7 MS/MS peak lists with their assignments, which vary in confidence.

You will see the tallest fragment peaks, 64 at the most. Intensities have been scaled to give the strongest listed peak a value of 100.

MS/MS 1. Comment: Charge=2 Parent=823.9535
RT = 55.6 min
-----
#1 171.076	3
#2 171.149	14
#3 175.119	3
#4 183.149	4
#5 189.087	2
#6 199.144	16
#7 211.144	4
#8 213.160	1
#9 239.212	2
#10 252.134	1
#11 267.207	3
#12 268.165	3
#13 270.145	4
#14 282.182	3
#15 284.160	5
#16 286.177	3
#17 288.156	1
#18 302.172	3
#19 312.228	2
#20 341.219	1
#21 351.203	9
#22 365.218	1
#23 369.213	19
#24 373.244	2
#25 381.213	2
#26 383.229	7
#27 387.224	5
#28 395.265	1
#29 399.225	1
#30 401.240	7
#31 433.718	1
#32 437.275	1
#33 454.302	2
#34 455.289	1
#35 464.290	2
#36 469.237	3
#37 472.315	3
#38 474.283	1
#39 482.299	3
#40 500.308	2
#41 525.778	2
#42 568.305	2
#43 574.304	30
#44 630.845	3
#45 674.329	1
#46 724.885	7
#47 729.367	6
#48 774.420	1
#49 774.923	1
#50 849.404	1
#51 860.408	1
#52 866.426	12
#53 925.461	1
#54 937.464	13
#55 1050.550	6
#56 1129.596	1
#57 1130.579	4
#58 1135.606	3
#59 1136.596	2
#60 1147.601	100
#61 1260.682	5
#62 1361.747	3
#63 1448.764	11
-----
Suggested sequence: VVSTLPITHQD[Dehydrated]WLR - fair / VVSTLPIT[Dehydrated]HQDWLR - speculative
Positional isomers that this scan does not fully resolve.
Fragment ions under the best match:
mz,ion
171.076,internal ST-H2O
171.149,a2
175.119,y1
183.149,internal LP-CO
189.087,internal ST
199.144,b2
211.144,internal LP
268.165,b3-H2O
270.145,internal VST-H2O
284.160,internal STL-H2O
286.177,b3
288.156,internal VST
302.172,internal STL
369.213,b4-H2O
387.224,b4
399.225,internal STLP
401.240,internal VSTL
469.237,y7^2
472.315,a5
474.283,y3
482.299,b5-H2O
500.308,b5
525.778,y8^2
574.304,y9^2
630.845,y10^2
674.329,internal PITHQD[Dehydrated]
724.885,y12^2
774.420,y13^2
774.923,y13^2 M+1
937.464,y7
1050.550,y8
1129.596,y9-H2O
1130.579,y9-NH3
1147.601,y9
1260.682,y10
1448.764,y12

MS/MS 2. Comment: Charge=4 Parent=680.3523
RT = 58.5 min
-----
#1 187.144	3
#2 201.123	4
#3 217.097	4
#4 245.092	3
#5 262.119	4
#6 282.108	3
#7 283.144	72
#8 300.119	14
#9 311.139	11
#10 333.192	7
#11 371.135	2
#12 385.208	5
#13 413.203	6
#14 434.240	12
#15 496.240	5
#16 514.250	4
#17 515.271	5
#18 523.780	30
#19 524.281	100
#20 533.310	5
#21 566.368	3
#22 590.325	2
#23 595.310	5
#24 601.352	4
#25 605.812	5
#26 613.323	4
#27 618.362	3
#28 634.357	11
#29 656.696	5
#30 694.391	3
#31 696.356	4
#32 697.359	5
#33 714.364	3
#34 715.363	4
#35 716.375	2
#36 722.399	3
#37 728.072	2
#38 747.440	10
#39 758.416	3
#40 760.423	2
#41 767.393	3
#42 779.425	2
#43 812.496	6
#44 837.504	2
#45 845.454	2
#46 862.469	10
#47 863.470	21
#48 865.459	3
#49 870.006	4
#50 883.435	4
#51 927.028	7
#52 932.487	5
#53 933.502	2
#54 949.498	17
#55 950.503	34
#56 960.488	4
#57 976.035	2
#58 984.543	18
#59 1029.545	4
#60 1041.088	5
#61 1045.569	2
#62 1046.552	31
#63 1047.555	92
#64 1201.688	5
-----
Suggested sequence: unknown

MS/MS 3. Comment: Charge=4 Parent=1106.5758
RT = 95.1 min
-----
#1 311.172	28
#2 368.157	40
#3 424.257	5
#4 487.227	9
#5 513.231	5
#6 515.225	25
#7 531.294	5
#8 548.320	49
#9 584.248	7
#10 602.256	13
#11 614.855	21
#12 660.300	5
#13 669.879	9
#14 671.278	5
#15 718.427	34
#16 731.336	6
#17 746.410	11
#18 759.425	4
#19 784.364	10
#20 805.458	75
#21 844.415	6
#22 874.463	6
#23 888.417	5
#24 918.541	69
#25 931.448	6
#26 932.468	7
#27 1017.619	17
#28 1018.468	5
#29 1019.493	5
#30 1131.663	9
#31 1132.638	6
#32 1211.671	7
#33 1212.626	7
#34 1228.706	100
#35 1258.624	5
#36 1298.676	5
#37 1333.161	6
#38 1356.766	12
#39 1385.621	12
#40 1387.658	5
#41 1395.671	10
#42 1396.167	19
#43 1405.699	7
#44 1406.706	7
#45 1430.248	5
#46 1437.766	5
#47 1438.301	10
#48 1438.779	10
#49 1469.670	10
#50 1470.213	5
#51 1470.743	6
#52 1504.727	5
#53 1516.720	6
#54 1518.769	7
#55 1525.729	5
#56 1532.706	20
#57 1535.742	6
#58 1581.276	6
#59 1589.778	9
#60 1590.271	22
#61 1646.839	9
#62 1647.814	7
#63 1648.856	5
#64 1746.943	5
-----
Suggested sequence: QQQFSSLDDKPQFPGASAEFIDKLEFIQPNVISGIPIYR - good
Modified residues: none
Chemical formula: C203H308N50O61
Fragment ions:
mz,ion
311.172,internal PNV
368.157,b3-NH3
424.257,internal PNVI
513.231,internal PGASAE
515.225,b4-NH3
531.294,y4-NH3
548.320,y4
602.256,b5-NH3
614.855,y11^2
669.879,y12-H2O^2
718.427,y6
805.458,y7
918.541,y8
931.448,b17^2
1017.619,y9
1131.663,y10
1211.671,y11-NH3
1228.706,y11
1356.766,y12
1385.621,b12-NH3
1395.671,b25-NH3^2
1396.167,b25-NH3^2 M+1
1437.766,y26^2
1525.729,b27-NH3^2
1532.706,b13-NH3
1589.778,b28-NH3^2
1590.271,b28-NH3^2 M+1
1646.839,b29^2

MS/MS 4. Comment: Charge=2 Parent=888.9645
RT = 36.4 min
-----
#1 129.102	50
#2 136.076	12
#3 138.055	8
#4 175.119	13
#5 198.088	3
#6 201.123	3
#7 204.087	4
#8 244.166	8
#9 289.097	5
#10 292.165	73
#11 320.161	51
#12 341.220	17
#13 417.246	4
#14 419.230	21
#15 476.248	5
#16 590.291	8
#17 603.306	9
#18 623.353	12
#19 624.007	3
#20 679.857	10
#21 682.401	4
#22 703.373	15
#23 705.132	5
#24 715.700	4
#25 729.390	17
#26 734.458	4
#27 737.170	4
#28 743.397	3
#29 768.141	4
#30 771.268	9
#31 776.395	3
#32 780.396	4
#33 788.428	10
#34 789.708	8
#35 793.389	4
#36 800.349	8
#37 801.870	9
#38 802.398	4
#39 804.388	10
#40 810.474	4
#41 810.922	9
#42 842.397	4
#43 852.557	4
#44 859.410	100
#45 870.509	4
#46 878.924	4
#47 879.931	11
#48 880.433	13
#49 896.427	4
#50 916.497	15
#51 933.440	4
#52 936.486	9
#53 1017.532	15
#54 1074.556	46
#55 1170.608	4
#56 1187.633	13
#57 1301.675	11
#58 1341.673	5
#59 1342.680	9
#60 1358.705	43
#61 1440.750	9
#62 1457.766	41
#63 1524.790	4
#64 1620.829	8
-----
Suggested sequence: [Carbamidomethyl]-VYVGNLGTGAGKGELER - good
Modified residues: carbamidomethylation on the N-terminus
Chemical formula: C76H125N23O26
Fragment ions:
mz,ion
129.102,a1
136.076,immonium Y
175.119,y1
292.165,a2
320.161,b2
417.246,y3
419.230,b3
476.248,b4
590.291,b5
603.306,y5
679.857,y14^2
703.373,b6
729.390,y15^2
788.428,y7
793.389,b16-NH3^2
802.398,y16-NH3^2
810.922,y16^2
916.497,y9
1017.532,y10
1074.556,y11
1170.608,y12-NH3
1187.633,y12
1301.675,y13
1341.673,y14-NH3
1342.680,b14-H2O
1358.705,y14
1440.750,y15-NH3
1457.766,y15
1620.829,y16

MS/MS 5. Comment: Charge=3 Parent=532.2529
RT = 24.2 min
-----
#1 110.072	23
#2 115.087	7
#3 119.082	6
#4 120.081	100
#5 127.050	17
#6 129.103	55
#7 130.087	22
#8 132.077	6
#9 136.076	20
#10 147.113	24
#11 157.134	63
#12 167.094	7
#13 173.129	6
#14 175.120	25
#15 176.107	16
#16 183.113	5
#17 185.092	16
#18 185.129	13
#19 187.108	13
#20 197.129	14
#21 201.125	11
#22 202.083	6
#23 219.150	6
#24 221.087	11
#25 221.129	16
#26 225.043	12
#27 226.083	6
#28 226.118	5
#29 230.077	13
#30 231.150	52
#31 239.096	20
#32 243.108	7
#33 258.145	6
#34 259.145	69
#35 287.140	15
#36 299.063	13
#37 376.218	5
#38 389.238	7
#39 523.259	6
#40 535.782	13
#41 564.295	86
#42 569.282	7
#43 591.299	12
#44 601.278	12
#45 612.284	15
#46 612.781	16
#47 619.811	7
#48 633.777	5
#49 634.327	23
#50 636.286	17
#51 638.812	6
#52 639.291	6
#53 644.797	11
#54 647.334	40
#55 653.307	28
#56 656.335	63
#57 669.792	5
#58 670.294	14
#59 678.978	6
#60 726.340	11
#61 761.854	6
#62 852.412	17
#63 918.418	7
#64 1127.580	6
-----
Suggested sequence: AALDERYHSDFNR isolated at M+1 - firm
Modified residues: none
Chemical formula: C68H100N22O23
Fragment ions:
mz,ion
110.072,immonium H
115.087,a2
120.081,immonium F
136.076,immonium Y
175.120,y1
612.284,y9^2
612.781,y9^2 M+1
653.307,b11^2
656.335,b6
669.792,y10^2
670.294,y10^2 M+1
726.340,y11^2
761.854,y12^2

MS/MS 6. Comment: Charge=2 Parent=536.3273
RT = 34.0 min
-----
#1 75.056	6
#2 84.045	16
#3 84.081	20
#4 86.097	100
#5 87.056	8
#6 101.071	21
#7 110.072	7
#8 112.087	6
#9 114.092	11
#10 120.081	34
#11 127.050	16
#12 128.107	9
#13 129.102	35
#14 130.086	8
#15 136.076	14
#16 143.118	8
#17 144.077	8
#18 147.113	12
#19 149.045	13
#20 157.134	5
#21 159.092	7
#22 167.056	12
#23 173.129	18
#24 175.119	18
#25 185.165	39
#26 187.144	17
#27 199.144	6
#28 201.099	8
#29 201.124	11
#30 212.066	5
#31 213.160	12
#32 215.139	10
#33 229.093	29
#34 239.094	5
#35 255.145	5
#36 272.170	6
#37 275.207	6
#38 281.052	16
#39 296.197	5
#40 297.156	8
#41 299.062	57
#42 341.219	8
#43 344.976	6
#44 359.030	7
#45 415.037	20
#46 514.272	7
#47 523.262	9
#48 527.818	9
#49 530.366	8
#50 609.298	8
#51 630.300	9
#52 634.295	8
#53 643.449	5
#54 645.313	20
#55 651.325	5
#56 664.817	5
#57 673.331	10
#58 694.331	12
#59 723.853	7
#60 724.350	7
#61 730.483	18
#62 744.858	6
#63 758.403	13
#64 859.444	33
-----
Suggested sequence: [Carbamidomethyl]-NGLSLAALKK - tentative
Fragment ions:
mz,ion
84.081,immonium K-NH3
86.097,immonium L/I
87.056,immonium N
129.102,y1-H2O
130.086,y1-NH3
144.077,a1
147.113,y1
201.099,a2
212.066,b2-NH3
229.093,b2
275.207,y2
527.818,precursor-NH3^2
530.366,y5
643.449,y6
730.483,y7

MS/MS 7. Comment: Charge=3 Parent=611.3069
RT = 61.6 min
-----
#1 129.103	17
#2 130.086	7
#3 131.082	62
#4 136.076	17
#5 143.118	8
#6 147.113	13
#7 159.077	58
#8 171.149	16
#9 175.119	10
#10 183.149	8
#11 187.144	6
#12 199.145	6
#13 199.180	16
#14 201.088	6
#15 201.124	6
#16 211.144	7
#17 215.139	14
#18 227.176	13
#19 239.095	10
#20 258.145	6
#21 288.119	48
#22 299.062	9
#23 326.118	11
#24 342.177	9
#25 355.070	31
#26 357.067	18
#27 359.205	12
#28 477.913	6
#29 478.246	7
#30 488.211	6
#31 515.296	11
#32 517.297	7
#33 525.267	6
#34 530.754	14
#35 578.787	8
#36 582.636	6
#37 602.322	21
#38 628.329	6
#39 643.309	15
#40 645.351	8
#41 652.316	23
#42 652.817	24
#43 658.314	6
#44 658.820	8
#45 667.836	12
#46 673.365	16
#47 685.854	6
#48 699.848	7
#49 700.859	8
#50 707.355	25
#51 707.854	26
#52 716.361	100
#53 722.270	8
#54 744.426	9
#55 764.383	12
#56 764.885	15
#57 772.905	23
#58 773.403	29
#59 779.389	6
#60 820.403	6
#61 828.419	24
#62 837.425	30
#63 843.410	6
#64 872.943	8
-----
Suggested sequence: SAELPDAVGPIVQLQEK with a calcium ion in place of two protons (+37.947 Da); the site is not settled - good
Fragment ions:
mz,ion
129.103,y1-H2O
130.086,y1-NH3
131.082,a2
147.113,y1
159.077,b2
183.149,internal LP-CO
201.088,internal AE
211.144,internal LP
258.145,y2-H2O
288.119,b3
517.297,y4
628.329,y5-NH3
645.351,y5
667.836,y12^2
707.355,y13-H2O^2
707.854,y13-NH3^2
716.361,y13^2
722.270,b7
744.426,y6
772.905,y14^2
773.403,y14^2 M+1
828.419,y15-H2O^2
837.425,y15^2
872.943,y16^2

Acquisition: The sample originates from Homo sapiens. The sample: strain: THP-1; material: nuclear lysate; treatment: anti-QKI5 immunoprecipitation. Peptides were produced with trypsin as the protease. Peptides were fragmented with HCD and the spectra were recorded on Q Exactive.